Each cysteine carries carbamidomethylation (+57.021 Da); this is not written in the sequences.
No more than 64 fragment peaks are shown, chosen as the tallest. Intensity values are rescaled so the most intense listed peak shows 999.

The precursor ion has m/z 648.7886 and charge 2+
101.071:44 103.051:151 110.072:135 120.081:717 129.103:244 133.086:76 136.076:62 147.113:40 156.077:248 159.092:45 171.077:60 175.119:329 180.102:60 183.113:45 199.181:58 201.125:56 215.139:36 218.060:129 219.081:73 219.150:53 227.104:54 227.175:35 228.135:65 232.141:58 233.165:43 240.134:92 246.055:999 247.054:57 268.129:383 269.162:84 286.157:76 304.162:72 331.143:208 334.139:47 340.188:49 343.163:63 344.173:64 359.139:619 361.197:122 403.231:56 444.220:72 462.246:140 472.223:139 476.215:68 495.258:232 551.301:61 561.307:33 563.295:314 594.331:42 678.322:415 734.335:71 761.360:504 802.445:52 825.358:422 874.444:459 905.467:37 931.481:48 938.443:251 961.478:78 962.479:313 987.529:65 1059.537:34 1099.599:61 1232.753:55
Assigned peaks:
mz,ion
159.092,Imm-W
175.119,y1
199.181,internal LL-CO
218.060,a2
227.175,internal LL
246.055,b2
331.143,a3
344.173,y2-NH3
359.139,b3
361.197,y2
462.246,y3
472.223,b4
563.295,y4
678.322,y5
761.360,y6-CH4SO
825.358,y6
874.444,y7-CH4SO
938.443,y7
987.529,y8-CH4SO
Best match: [Formyl]-GCLLM[Oxidation]DTTWR
Probability: 90%
Modified residues: formylation on the N-terminus and oxidation on M5
Matched intensity: 54%
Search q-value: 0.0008
Protein: Pyruvate carboxylase (SMACR_05967, A0A8S8ZUM7)
Protein positions: 535-544
Species: Sordaria macrospora
Precursor neutral mass: 1295.563 Da
Residues the ladder does not order: G1-C2

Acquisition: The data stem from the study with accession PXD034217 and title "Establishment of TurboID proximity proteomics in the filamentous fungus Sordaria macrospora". Material from Sordaria macrospora was analysed. The sample: material: mycelium; medium: Sordaria Westergaard's medium with 50 nM biotin and 40 mg/L arginine; time: 4 days growth; treatment: biotin boost 10 µM, 30 min; extract: biotin affinity purification (Strep-Tactin). The proteins had been digested by trypsin. Measured on Q Exactive HF. Processing: isotope clusters collapsed and converted to charge 1; other peaks left as measured.